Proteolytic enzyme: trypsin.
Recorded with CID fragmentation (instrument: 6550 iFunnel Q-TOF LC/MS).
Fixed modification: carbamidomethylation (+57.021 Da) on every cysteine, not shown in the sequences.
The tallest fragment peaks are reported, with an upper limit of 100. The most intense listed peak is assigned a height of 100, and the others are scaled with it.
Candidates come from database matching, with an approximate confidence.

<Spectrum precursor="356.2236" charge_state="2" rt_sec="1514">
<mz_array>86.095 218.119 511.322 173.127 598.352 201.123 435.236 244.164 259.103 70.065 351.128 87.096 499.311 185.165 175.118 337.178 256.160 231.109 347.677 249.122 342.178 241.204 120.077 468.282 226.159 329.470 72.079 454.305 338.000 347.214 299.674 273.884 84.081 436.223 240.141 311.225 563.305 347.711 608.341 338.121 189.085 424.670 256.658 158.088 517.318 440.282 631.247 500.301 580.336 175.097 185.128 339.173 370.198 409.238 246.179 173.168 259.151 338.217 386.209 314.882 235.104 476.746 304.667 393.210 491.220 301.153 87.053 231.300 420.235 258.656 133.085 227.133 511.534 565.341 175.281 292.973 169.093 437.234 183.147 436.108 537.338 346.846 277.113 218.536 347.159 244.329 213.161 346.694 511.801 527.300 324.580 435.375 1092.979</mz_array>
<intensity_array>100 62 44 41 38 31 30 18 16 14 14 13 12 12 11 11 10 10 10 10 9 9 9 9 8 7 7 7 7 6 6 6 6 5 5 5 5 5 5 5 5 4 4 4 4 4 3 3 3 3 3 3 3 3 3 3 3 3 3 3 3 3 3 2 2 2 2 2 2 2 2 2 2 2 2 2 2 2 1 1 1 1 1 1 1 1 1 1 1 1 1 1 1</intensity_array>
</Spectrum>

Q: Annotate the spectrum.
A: imm P 70.065 | imm K-NH3 84.081 | imm L/I 86.095 | a2 173.127 | b2 201.123 | y2 244.164 | parent-H2O^2 347.214 | parent-NH3^2 347.711 | y4 454.305 | b5 468.282 | y5 511.322 | a6 537.338 | b6 565.341 | y6-H2O 580.336 | y6 598.352

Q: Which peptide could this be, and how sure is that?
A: LSGPIPK [highly likely]

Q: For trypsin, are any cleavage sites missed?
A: Zero missed sites.

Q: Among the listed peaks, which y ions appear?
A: y2, y4, y5 and y6.